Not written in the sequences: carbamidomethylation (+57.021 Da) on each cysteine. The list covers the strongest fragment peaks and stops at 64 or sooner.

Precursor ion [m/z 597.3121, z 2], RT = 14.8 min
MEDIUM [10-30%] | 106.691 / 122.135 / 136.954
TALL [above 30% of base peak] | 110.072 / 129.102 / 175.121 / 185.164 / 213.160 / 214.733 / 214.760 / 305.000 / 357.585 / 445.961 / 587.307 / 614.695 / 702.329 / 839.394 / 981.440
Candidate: LVAAHDAFHGR
ID confidence: firm, 99%
Error: -0.4 ppm | Matched intensity: 41% | Bond coverage: 5 of 10 | Precursor neutral mass: 1192.610 Da | Residues the ladder does not order: L1-V2, A7-G10
Peak annotations:
110.072  immonium H
175.121  y1
185.164  a2
213.160  b2
587.307  y5
702.329  y6
839.394  y7

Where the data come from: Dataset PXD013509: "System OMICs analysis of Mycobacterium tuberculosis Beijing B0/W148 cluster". The specimen is from Mycobacterium tuberculosis. Recorded for this sample: material: cells; medium: Middlebrook 7H9 with OADC; extract: whole-cell lysate, in-gel trypsin digest. The digest was prepared with trypsin. Instrument = Q Exactive.